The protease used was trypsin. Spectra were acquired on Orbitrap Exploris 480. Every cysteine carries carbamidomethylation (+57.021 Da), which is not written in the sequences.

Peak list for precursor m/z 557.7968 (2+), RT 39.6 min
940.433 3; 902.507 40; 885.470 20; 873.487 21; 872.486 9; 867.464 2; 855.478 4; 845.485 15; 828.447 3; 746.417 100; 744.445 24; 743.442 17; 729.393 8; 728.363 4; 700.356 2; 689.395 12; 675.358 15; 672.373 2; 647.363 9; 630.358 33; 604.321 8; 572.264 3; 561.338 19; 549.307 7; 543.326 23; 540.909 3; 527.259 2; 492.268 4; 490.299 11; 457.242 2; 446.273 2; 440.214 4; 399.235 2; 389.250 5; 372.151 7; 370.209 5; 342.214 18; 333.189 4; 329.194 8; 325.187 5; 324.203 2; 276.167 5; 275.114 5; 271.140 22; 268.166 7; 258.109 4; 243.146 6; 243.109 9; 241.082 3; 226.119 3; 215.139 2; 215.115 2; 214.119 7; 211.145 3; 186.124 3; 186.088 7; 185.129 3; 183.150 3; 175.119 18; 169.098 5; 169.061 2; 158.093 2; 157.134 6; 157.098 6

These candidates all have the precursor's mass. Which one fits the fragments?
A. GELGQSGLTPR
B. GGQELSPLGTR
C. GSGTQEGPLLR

Selected: B, GGQELSPLGTR. Counting the matched b and y ions gives 4 for A, 11 for B and 1 for C.

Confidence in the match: 99%
Peak identities: 630.358 y6, 543.326 y5, 175.119 y1, 743.442 y7, 872.486 y8, 243.109 b3, 268.166 internal PLG, 372.151 b4, 276.167 y2, 333.189 y3, 572.264 b6, 446.273 y4, 215.115 a3, 158.093 y1-NH3
Another precursor seems to contribute: GGVGVGQATLTR/2 at m/z 558.31, with 214.119 b3, 271.140 b4, 370.209 b5, 389.250 y3, 490.299 y4, 561.338 y5, 689.395 y6, 746.417 y7, 845.485 y8, 902.507 y9